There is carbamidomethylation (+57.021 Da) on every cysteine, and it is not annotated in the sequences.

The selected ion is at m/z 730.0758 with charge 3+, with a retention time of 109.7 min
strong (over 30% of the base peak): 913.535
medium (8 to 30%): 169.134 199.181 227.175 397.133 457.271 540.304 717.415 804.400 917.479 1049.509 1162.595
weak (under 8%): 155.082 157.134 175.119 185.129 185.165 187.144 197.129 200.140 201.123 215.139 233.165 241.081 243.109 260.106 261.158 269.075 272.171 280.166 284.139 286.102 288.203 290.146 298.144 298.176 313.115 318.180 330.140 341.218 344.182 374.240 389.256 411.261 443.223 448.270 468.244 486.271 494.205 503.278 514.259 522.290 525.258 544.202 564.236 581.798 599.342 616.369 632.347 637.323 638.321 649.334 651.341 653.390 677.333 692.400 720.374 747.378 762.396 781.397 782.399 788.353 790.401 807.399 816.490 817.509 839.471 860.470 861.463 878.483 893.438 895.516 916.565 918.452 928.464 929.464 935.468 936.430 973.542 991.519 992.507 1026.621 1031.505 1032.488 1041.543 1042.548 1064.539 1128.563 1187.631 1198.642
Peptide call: LIMQYASQNLIPVTLELGGK
Match confidence: almost certain
Elemental formula: C99H166N24O29S
Monoisotopic mass: 2187.1973 Da
Intensity explained: 65%
Labelled peaks:
  913.535 y(9)
  717.415 y(7)
  1049.509 b(9)
  457.271 y(9)^2+
  1162.595 b(10)
  169.134 int PV-CO
  199.181 a(2)
  227.175 b(2)
  540.304 int PVTLE
  374.240 y(4)
  197.129 int PV
  653.390 int PVTLEL
  1032.488 b(9)-NH3
  935.468 b(8)
  720.374 b(6)
  816.490 y(8)
  1026.621 y(10)
  298.176 int PVT
  503.278 y(5)
  616.369 y(6)
  649.334 b(5)
  486.271 b(4)
  260.106 int MQ
  330.140 int SQN
  201.123 int VT
  261.158 y(3)
  215.139 int TL
  1031.505 b(9)-H2O
  344.182 int TLE
  187.144 int TL-CO
  341.218 int NLI
  280.166 int PVT-H2O
  807.399 b(7)
  448.270 y(9)-H2O^2+
  411.261 int IPVT
  243.109 int QN
  599.342 y(6)-NH3
  494.205 int MQYA
  918.452 b(8)-NH3
  895.516 y(9)-H2O
  443.223 int SQNL

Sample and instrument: Sample origin: Methylocystis hydrogenophila. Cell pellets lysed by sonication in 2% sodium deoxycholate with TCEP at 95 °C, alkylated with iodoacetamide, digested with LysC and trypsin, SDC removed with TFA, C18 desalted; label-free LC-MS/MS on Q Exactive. Digestion of the proteins employed trypsin. The instrument was Q Exactive.